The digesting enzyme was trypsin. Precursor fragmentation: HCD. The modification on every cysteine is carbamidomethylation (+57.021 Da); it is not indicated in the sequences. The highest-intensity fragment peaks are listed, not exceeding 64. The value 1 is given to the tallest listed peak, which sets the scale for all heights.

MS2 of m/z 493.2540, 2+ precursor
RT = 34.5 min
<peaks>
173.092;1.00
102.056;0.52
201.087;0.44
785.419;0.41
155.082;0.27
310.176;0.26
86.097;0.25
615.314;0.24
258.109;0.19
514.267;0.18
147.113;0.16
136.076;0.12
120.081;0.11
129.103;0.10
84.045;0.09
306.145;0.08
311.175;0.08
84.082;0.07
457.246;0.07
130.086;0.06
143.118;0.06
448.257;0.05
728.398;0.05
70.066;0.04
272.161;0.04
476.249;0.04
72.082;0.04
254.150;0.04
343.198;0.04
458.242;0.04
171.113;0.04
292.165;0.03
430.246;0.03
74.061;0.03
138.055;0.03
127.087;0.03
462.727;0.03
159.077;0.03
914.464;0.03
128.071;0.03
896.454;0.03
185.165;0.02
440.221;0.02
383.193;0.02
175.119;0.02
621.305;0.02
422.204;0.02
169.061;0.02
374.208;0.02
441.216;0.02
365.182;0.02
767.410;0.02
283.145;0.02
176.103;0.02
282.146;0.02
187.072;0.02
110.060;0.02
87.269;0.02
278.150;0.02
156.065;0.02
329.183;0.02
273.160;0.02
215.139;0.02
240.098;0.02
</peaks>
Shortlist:
1) AEGLTGFYK, probability 0.99
Chemical formula: C46H68N10O14
Precursor mass error: +1.8 ppm
Bonds covered: 8 of 8
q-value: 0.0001
Fragment ions:
74.061 Imm-T
84.045 Imm-E-H2O
84.082 Imm-K-NH3
86.097 Imm-L/I
102.056 Imm-E
120.081 Imm-F
129.103 y1-H2O
130.086 y1-NH3
136.076 Imm-Y
143.118 GL-CO internal
147.113 y1
159.077 TG internal
169.061 EG-H2O internal
171.113 GL internal
173.092 a2
187.072 EG internal
201.087 b2
215.139 LT internal
240.098 b3-H2O
254.150 GLT-H2O internal
258.109 b3
272.161 GLT internal
292.165 y2-H2O
306.145 TGF internal
310.176 y2
329.183 GLTG internal
440.221 y3-NH3
457.246 y3
514.267 y4
615.314 y5
728.398 y6
767.410 y7-H2O
785.419 y7
896.454 y8-H2O
914.464 y8